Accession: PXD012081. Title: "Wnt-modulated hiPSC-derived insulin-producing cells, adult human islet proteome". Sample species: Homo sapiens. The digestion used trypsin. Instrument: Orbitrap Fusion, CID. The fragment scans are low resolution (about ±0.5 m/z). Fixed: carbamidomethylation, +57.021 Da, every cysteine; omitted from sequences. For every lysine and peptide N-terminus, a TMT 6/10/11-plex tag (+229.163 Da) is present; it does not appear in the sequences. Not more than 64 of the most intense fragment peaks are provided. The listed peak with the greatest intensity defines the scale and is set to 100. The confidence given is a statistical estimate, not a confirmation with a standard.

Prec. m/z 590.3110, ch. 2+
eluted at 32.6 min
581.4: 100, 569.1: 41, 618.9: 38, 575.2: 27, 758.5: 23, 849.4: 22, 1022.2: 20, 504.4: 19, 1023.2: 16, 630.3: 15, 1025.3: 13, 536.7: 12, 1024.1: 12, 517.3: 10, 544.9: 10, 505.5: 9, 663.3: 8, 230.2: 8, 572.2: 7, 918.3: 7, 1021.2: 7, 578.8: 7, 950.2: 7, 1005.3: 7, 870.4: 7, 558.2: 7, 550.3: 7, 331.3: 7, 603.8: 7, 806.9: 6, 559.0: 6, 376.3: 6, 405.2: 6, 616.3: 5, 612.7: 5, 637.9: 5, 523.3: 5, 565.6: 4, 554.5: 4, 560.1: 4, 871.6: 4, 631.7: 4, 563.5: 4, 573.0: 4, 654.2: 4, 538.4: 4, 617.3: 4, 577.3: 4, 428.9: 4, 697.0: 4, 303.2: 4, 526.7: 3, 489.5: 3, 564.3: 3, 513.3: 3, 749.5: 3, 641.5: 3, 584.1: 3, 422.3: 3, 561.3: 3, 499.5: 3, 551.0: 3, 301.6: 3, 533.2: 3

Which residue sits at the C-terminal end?
Arginine (R).

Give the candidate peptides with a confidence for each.
TWLQCSR [very high]

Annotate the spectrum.
422.3: y3+ | 550.3: y4+ | 663.3: y5+ | 849.4: y6+ | 331.3: b1+ | 517.3: b2+ | 630.3: b3+ | 758.5: b4+ | 918.3: b5+ | 1005.3: b6+ | 405.2: y3-NH3+ | 533.2: y4-NH3+ | 303.2: a1+ | 581.4: precursor-H2O++

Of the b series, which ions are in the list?
b1, b2, b3, b4, b5 and b6.

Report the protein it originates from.
Solute carrier family 26 member 6 (SLC26A6, Q9BXS9), residues 58 to 64.

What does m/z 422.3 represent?
Identity of m/z 422.3: y3+ - the last 3 residues (CSR), charge 1+.

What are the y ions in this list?
y3, y4, y5 and y6.